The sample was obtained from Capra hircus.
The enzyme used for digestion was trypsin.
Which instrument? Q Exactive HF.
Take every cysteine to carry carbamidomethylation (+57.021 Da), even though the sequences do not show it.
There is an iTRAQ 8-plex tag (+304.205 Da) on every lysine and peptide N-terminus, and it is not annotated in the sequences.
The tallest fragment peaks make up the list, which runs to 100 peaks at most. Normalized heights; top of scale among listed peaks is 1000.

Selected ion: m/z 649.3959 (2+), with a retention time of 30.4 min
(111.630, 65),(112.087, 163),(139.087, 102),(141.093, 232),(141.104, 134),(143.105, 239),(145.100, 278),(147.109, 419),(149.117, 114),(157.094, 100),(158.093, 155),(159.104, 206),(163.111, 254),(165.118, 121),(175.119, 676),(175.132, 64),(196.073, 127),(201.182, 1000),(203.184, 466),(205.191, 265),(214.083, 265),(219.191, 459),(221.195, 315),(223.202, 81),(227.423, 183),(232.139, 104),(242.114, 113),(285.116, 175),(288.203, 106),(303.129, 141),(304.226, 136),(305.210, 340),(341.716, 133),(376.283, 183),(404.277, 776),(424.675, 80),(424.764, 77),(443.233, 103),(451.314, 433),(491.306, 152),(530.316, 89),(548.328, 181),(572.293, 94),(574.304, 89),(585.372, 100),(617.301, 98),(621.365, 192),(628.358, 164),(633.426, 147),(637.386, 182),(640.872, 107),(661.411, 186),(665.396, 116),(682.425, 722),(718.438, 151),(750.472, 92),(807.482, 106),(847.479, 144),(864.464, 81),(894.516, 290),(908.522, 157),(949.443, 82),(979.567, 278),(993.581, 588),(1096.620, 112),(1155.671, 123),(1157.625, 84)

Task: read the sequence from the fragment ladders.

For the precursor at m/z 649.3959 in charge state 2+, the neutral mass is 1296.777 Da.

y series, reading in from the C-terminus, initial value water plus a proton (19.018):
y1 451.314: +432.296 = K(+304.21)
y? 637.386: +186.072 = a gap that fits W, or A + D, or E + G (order open)
y? 750.472: +113.086 = L/I
y? 807.482: +57.010 = G
y? 894.516: +87.034 = S
Gap between the last y ion and the whole peptide (MH+): 403.27 = V with the terminal +304.21

For the b series, read from the N-terminus and start from a proton (1.007):
b1 404.277: +403.270 = V with the terminal +304.21
b2 491.306: +87.029 = S
b3 548.328: +57.022 = G
b4 661.411: +113.083 = L/I
b5 718.438: +57.027 = G
b6 847.479: +129.041 = E
Remaining mass between the last b ion and MH+ - H2O: 432.29 = K(+304.21)

The spectrum is assigned to VSGLGEK, calculated mass 1296.786 Da. Telling L from I takes more than these masses.

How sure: very strong, 98%
Peaks accounted for:
305.210 whole tag
376.283 a1+
404.277 b1+
451.314 y1+
491.306 b2+
530.316 b3-H2O+
548.328 b3+
637.386 y3+
640.872 precursor-NH3++
661.411 b4+
718.438 b5+
750.472 y4+
807.482 y5+
847.479 b6+
894.516 y6+